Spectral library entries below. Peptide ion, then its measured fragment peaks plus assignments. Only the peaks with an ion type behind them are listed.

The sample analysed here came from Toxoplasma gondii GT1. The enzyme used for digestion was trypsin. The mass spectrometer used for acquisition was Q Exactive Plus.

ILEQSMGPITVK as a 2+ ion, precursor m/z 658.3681
-----
101.071 : 7.3 "imm(Q)"
102.055 : 7.7 "imm(E)"
104.053 : 1.6 "imm(M)"
129.102 : 32.0 "y1-H2O"
130.086 : 23.4 "y1-NH3"
147.113 : 34.0 "y1"
183.112 : 2.2 "internal-TV-H2O"
199.180 : 100.0 "a2"
201.123 : 2.4 "internal-TV"
215.139 : 9.1 "internal-IT"
216.098 : 1.7 "internal-QS"
227.175 : 54.9 "b2"
240.098 : 14.9 "internal-EQ-H2O"
243.134 : 14.9 "internal-LE"
246.181 : 9.5 "y2"
258.107 : 8.6 "internal-EQ"
294.180 : 2.1 "internal-PIT-H2O"
312.189 : 2.0 "internal-PIT"
327.130 : 12.4 "internal-EQS-H2O"
345.140 : 1.9 "internal-EQS"
347.228 : 24.7 "y3"
356.219 : 9.2 "b3"
369.210 : 2.0 "internal-GPIT"
371.193 : 6.6 "internal-LEQ"
471.758 : 10.8 "y9-H2O 2+"
480.758 : 1.6 "y9 2+"
557.365 : 15.4 "y5"
596.377 : 1.6 "y6-H2O"
614.387 : 52.0 "y6"
745.428 : 27.1 "y7"
832.458 : 52.6 "y8"
942.499 : 5.9 "y9-H2O"
943.486 : 20.4 "y9-NH3"
960.516 : 24.1 "y9"
1071.554 : 9.8 "y10-H2O"
1089.559 : 45.8 "y10"
-----
Assignment confidence: 99%

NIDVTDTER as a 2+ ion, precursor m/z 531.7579
-----
74.061 : 3.1 "imm(T)"
84.045 : 26.7 "imm(E-H2O)"
86.097 : 100.0 "imm(L/I)"
102.055 : 25.1 "imm(E)"
112.088 : 3.4 "imm(R-NH3)"
158.092 : 2.8 "y1-NH3"
175.119 : 41.2 "y1"
200.139 : 49.1 "a2"
210.124 : 26.1 "b2-H2O"
211.107 : 12.3 "b2-NH3"
228.134 : 12.1 "b2"
304.161 : 11.0 "y2"
315.164 : 2.3 "a3"
387.203 : 3.1 "y3-H2O"
405.209 : 35.6 "y3"
522.750 : 62.1 "precursor-H2O 2+"
817.366 : 2.6 "y7-H2O"
835.377 : 80.8 "y7"
948.460 : 13.5 "y8"
-----
Assignment confidence: 95%

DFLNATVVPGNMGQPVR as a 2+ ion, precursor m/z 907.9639
-----
175.119 : 5.5 "y1"
186.087 : 2.1 "internal-NA"
228.134 : 5.0 "internal-LN"
235.107 : 10.5 "a2"
254.150 : 1.7 "internal-VPG"
261.158 : 1.2 "internal-FL"
263.102 : 18.0 "b2"
269.124 : 5.1 "internal-PGN"
299.171 : 5.0 "internal-LNA"
354.213 : 1.1 "y3-NH3"
368.193 : 4.9 "internal-VPGN"
371.239 : 7.1 "y3"
375.204 : 1.4 "internal-FLN"
376.185 : 6.9 "b3"
382.209 : 1.5 "internal-GQPV"
446.240 : 1.6 "internal-FLNA"
478.241 : 1.4 "y9 2+"
490.230 : 4.9 "b4"
556.321 : 1.9 "y5"
561.263 : 10.0 "b5"
585.244 : 4.3 "internal-PGNMGQ"
644.303 : 7.0 "b6-H2O"
645.297 : 1.6 "b6-NH3"
662.317 : 1.2 "b6"
743.369 : 10.0 "b7-H2O"
761.388 : 1.5 "b7"
843.434 : 1.5 "b8-NH3"
858.429 : 4.2 "y8"
938.442 : 7.1 "y9-NH3"
955.476 : 100.0 "y9"
1054.546 : 45.1 "y10"
1153.616 : 19.4 "y11"
1254.660 : 22.0 "y12"
1325.709 : 6.0 "y13"
1439.743 : 6.2 "y14"
-----
Assignment confidence: 99%